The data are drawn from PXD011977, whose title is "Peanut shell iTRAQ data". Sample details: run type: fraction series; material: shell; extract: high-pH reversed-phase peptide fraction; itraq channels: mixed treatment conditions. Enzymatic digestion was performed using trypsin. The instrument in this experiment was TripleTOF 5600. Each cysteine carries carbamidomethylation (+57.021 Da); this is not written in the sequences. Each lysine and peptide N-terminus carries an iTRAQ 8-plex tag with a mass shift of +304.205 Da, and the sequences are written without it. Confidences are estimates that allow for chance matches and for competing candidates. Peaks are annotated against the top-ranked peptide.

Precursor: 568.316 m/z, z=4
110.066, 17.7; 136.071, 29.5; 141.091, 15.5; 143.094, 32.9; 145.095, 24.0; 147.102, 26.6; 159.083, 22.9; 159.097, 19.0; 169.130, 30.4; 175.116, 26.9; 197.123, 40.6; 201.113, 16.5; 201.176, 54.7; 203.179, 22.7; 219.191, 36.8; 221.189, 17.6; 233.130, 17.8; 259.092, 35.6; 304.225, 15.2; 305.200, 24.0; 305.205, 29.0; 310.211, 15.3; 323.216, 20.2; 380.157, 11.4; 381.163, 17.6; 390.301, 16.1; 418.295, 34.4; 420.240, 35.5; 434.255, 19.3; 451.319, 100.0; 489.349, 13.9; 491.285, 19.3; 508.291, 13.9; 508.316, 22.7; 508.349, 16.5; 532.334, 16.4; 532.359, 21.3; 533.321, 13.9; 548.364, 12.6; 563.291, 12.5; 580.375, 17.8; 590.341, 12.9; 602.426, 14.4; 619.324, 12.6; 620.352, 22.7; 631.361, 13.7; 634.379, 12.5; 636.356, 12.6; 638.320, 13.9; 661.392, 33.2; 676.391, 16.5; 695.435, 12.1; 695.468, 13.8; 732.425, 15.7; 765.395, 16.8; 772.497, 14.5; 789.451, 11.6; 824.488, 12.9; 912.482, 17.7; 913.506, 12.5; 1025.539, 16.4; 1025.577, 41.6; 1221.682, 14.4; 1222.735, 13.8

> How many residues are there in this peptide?
Its length is 17 residues.

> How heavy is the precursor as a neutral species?
2269.235 Da = 4 × (m/z − 1.00728).

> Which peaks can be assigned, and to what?
m/z 175.116: y1
m/z 508.291: y4
m/z 636.356: y5
m/z 765.395: y6
m/z 912.482: y7
m/z 1025.539: y8
m/z 1221.682: y10
m/z 418.295: b1
m/z 532.334: b2
m/z 661.392: b3
m/z 619.324: y5-NH3
m/z 390.301: a1

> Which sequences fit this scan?
LNEMGVTPVLFEQPVHR
Reliability: 99%
Not ruled out: none found

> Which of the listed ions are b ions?
b1, b2 and b3.

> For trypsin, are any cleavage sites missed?
Zero missed sites.

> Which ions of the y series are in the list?
y1, y4, y5, y6, y7, y8 and y10.

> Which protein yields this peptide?
Dipeptide epimerase (Ahy_B03g061924, A0A444ZSH0), residues 286 to 302; it is shared, with other genes numbering 1.